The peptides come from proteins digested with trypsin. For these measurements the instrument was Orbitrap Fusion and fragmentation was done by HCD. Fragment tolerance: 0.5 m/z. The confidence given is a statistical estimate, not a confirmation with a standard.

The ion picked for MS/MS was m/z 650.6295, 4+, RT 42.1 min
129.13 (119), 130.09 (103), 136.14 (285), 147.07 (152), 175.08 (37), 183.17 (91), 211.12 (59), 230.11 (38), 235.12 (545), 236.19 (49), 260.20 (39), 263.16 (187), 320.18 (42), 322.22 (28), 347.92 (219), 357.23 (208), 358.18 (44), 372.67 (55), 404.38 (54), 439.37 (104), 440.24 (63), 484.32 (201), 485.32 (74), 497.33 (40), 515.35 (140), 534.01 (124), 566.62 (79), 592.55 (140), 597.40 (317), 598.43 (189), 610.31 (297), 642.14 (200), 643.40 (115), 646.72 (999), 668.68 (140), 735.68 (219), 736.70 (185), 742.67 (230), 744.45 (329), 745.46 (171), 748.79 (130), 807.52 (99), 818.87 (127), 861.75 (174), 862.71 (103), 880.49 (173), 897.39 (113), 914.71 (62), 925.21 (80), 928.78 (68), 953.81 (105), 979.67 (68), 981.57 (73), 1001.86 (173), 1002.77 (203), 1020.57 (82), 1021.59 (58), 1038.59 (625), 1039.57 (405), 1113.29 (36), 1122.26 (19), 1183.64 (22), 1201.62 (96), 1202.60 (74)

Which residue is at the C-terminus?
Lysine (K).

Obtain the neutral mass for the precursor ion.
Neutral mass: 2598.489 Da; formula: (m/z − 1.00728) × 4.

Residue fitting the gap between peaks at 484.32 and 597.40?
Spacing 113.08 -> leucine or isoleucine (L/I), residue mass 113.08.

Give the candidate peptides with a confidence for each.
RTPELPLAPRPLKEGSITQGTPLK
Confidence in the match: secure
Close rivals: -

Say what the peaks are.
a1 or y1-H2O 129.13
y1 147.07
y2 260.20
y6^2 322.22
b6^2 347.92
y3 357.23
y3+i 358.18
y7^2 372.67
b7^2 404.38
b4 484.32
b4+i 485.32
y5-H2O 497.33
y5 515.35
b14^3 534.01
b10^2 566.62
b5 597.40
y6 643.40
y19^3 668.68
b13^2 735.68
y7 744.45
y7+i 745.46
b7 807.52
y16^2 861.75
y17^2 897.39
b17^2 928.78
y18^2 953.81
b21-H2O^2 1113.29

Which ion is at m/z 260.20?
The peak at m/z 260.20 belongs to y2, i.e. the last 2 residues (LK), charge 1+.

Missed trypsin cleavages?
2 (after R1 and K13).

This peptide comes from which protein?
Nuclear receptor corepressor 2 (Ncor2, Q9WU42), residues 1405 to 1428.

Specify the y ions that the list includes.
y1, y2, y3, y5, y6, y7, y16, y17, y18 and y19.